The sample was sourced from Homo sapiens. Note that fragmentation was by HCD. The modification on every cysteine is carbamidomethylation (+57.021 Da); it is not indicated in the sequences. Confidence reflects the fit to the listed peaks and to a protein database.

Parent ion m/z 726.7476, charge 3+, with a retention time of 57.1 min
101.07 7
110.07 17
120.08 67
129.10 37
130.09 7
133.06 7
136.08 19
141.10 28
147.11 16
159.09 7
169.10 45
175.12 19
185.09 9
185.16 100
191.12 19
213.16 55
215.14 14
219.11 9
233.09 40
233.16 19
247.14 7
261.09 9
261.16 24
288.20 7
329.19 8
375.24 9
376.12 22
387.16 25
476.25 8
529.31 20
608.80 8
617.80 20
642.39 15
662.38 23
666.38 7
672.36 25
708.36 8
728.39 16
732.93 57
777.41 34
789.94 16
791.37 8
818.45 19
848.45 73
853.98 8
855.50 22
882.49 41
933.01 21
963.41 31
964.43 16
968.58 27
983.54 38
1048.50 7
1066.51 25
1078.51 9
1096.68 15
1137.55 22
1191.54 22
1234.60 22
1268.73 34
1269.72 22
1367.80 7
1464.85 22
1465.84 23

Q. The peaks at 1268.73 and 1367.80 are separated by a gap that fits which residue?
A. The step is 99.07; valine (V) has residue mass 99.07 and matches it.

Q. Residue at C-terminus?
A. Arginine, written R.

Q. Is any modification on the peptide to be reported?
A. Nope.

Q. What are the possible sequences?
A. VLTTGAGNPVGDKLNVITVGPR, 99%

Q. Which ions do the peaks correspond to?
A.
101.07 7 unassigned
110.07 17 unassigned
120.08 67 unassigned
129.10 37 unassigned
130.09 7 unassigned
133.06 7 unassigned
136.08 19 unassigned
141.10 28 unassigned
147.11 16 unassigned
159.09 7 unassigned
169.10 45 unassigned
175.12 19 y1+
185.09 9 unassigned
185.16 100 a2+
191.12 19 unassigned
213.16 55 b2+
215.14 14 unassigned
219.11 9 unassigned
233.09 40 unassigned
233.16 19 unassigned
247.14 7 unassigned
261.09 9 unassigned
261.16 24 unassigned
288.20 7 unassigned
329.19 8 y3+
375.24 9 unassigned
376.12 22 unassigned
387.16 25 unassigned
476.25 8 unassigned
529.31 20 y5+
608.80 8 unassigned
617.80 20 unassigned
642.39 15 y6+
662.38 23 unassigned
666.38 7 unassigned
672.36 25 unassigned
708.36 8 unassigned
728.39 16 unassigned
732.93 57 y14++
777.41 34 unassigned
789.94 16 y15++
791.37 8 unassigned
818.45 19 y16++
848.45 73 unassigned
853.98 8 y17++
855.50 22 y8+
882.49 41 y18++
933.01 21 y19++
963.41 31 unassigned
964.43 16 unassigned
968.58 27 y9+
983.54 38 y20++
1048.50 7 unassigned
1066.51 25 unassigned
1078.51 9 unassigned
1096.68 15 y10+
1137.55 22 unassigned
1191.54 22 unassigned
1234.60 22 unassigned
1268.73 34 y12+
1269.72 22 unassigned
1367.80 7 y13+
1464.85 22 y14+
1465.84 23 y14+ M+1

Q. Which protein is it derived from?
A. Catalase (CAT, P04040), residues 26 to 47.

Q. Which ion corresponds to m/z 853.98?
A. The peak at m/z 853.98 comes from y17++, that is, the last 17 residues (AGNPVGDKLNVITVGPR), charge 2+.

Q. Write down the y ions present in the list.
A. y1, y3, y5, y6, y8, y9, y10, y12, y13, y14, y15, y16, y17, y18, y19 and y20.